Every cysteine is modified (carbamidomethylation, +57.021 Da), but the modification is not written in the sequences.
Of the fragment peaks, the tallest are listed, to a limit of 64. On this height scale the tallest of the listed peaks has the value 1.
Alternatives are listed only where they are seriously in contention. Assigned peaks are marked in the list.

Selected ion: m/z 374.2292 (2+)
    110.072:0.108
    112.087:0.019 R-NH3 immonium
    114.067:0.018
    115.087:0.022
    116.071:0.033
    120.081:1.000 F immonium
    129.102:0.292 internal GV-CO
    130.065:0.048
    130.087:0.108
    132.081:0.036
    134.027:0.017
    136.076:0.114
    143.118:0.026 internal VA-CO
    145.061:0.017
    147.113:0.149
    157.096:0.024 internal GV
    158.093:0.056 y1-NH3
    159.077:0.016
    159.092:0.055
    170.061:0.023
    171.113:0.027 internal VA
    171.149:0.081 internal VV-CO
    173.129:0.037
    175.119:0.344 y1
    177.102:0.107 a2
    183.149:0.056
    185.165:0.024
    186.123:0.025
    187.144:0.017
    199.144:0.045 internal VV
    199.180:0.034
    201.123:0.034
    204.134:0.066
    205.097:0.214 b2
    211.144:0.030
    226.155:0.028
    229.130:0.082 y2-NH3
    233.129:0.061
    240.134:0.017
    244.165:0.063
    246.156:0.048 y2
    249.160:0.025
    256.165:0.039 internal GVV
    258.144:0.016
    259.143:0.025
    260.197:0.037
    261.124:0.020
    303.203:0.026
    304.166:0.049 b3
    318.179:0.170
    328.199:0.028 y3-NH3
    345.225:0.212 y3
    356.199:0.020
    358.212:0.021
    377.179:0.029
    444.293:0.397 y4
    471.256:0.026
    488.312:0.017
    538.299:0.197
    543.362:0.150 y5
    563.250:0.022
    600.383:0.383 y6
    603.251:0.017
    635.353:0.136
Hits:
#1 FGVVVAR (very strong)
Chemical formula: C35H58N10O8 | Calculated monoisotopic mass: 746.4439 Da | Precursor mass error: -0.1 ppm | Explained intensity: 64% | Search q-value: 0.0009 | Source protein: 6,7-dimethyl-8-ribityllumazine synthase (LOC100845616, A0A0Q3JP47) | Order not fixed by the main ion series: none

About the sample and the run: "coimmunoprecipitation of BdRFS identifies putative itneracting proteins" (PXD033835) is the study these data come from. The sample was obtained from Brachypodium distachyon. The sample was digested using trypsin. The fragmentation method was HCD, and the measurements were made on Q Exactive HF.